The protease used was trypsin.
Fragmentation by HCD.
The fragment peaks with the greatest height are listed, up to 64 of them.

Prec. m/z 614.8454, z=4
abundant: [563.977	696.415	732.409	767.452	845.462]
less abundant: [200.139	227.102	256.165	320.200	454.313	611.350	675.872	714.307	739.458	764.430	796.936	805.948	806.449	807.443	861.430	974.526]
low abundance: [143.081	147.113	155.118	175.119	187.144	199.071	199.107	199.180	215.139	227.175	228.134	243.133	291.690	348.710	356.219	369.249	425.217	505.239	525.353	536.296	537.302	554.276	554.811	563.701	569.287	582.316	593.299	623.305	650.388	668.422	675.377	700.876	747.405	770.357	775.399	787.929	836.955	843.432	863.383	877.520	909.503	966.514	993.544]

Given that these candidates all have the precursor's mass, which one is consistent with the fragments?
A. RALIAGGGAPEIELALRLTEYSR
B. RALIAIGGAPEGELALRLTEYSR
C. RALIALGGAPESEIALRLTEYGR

The answer is A. The matched b and y ions number 18 for A, 9 for B and 4 for C.

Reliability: 99%
Peak identities: {"y1": 175.119, "internal LT-28": 187.144, "internal PE-28": 199.107, "internal LI-28": 199.180, "internal LT": 215.139, "internal PE": 227.102, "internal LI": 227.175, "internal EI": 243.133, "b6(2+)": 291.690, "b7(2+)": 320.200, "b8(2+)": 348.710, "internal IEL": 356.219, "internal ALIA": 369.249, "y3": 425.217, "b4": 454.313, "b5": 525.353, "y9(2+)": 554.811, "y14(3+)": 563.977, "internal PEIEL": 582.316, "y10(2+)": 611.350, "a8": 668.422, "y11(2+)": 675.872, "b8": 696.415, "y12(2+)": 732.409, "a9": 739.458, "b9": 767.452, "y13-18(2+)": 787.929, "y13(2+)": 796.936, "y14-17(2+)": 836.955, "y14(2+)": 845.462, "y18(2+)": 966.514, "b11": 993.544}